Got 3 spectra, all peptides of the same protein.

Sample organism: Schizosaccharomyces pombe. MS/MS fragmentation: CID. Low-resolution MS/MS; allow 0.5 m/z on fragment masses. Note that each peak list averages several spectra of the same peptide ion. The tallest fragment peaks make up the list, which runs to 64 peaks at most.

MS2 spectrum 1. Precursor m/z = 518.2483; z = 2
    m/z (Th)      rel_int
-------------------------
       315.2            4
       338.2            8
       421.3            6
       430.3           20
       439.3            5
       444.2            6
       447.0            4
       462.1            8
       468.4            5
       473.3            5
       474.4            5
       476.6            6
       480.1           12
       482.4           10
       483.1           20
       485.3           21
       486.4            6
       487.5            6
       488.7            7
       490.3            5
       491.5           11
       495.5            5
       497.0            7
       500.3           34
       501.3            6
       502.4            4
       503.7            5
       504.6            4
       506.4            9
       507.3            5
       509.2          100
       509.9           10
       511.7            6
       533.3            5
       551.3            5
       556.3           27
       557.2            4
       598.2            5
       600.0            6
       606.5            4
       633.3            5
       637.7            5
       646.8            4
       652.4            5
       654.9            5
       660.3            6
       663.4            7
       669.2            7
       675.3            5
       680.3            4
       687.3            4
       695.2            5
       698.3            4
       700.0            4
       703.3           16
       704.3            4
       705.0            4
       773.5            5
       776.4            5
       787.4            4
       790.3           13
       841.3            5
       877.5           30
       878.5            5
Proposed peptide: SASSFAFYR (confidence 99%)
Peak annotations:
b4-H2O	315.2
y2	338.2
y7-H2O 2+	430.3
b5	480.1
y3	485.3
y3 iso1	486.4
precursor-H2O 2+	509.2
b6-H2O	533.3
b6	551.3
y4	556.3
y4 iso1	557.2
b7-H2O	680.3
b7	698.3
y5	703.3
y5 iso1	704.3
y6	790.3
y7	877.5
y7 iso1	878.5

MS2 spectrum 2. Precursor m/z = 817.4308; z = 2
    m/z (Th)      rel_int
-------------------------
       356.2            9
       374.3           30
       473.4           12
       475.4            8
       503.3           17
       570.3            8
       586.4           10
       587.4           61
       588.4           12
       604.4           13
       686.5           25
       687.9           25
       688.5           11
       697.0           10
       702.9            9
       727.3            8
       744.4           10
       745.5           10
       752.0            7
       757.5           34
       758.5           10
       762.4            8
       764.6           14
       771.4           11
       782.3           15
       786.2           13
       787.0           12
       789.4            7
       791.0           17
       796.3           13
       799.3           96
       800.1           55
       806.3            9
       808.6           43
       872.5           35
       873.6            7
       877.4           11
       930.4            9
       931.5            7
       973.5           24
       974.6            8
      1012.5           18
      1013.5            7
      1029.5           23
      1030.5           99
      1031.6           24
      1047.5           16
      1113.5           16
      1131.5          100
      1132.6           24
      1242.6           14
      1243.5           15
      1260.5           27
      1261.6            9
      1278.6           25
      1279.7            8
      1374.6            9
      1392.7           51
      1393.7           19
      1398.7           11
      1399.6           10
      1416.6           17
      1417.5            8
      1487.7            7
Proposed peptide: LQNFTGTDAVNVGVAK (confidence 99%)
Peak annotations:
b3	356.2
y4	374.3
y5	473.4
a4	475.4
b4	503.3
y6-NH3	570.3
b5-H2O	586.4
y6	587.4
y6 iso1	588.4
b5	604.4
y7	686.5
y14 2+	697.0
b7-H2O	744.4
b7-NH3	745.5
y15-H2O 2+	752.0
y8	757.5
y8 iso1	758.5
b7	762.4
precursor-H2O 2+	808.6
y9	872.5
y9 iso1	873.6
b8	877.4
b9-H2O	930.4
y10	973.5
y10 iso1	974.6
y11-H2O	1012.5
b10-H2O	1029.5
y11	1030.5
y11 iso1	1031.6
b10	1047.5
y12-H2O	1113.5
y12	1131.5
y12 iso1	1132.6
b12-H2O	1242.6
b12-NH3	1243.5
b12	1260.5
b12 iso1	1261.6
y13	1278.6
y13 iso1	1279.7
y14-H2O	1374.6
y14	1392.7
y14 iso1	1393.7
b14-H2O	1398.7
b14-H2O iso1	1399.6
b14	1416.6
b14 iso1	1417.5
b15	1487.7

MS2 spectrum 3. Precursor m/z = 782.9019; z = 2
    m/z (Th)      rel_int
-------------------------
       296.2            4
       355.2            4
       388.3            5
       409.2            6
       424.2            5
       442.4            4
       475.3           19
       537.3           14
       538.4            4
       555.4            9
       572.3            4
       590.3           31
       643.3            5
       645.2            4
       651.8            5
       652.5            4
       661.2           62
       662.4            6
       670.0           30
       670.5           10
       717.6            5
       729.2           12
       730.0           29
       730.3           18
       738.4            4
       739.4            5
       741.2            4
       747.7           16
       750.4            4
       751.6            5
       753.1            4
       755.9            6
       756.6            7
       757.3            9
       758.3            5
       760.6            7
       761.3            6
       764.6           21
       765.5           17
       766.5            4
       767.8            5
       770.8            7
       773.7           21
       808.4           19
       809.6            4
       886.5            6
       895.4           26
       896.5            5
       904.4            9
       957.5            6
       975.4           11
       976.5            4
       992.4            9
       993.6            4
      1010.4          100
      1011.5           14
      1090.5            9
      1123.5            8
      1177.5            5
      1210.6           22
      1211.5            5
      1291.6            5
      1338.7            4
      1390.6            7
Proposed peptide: IIQSIDSFADSNVR (confidence 99%)
Peak annotations:
b3	355.2
y3	388.3
b4-H2O	424.2
b4	442.4
y4	475.3
b5-H2O	537.3
b5	555.4
y5-H2O	572.3
y5	590.3
y6-H2O	643.3
b6-H2O	652.5
y6	661.2
y12 2+	670.0
b6	670.5
b7-H2O	739.4
b7	757.3
b7 iso1	758.3
precursor-H2O 2+	773.7
y7	808.4
y7 iso1	809.6
b8-H2O	886.5
y8	895.4
y8 iso1	896.5
b8	904.4
b9-H2O	957.5
b9	975.4
b9 iso1	976.5
y9-H2O	992.4
y9-H2O iso1	993.6
y9	1010.4
y9 iso1	1011.5
b10	1090.5
y10	1123.5
b11	1177.5
y11	1210.6
y11 iso1	1211.5
b12	1291.6
y12	1338.7
b13	1390.6

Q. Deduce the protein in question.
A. Vesicular-fusion protein sec18 (sec18, Q9P7Q4).

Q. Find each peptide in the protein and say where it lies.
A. SASSFAFYR (498-506), IIQSIDSFADSNVR (728-741), LQNFTGTDAVNVGVAK (748-763).

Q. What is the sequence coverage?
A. Coverage: 39 of 792 residues, 5%.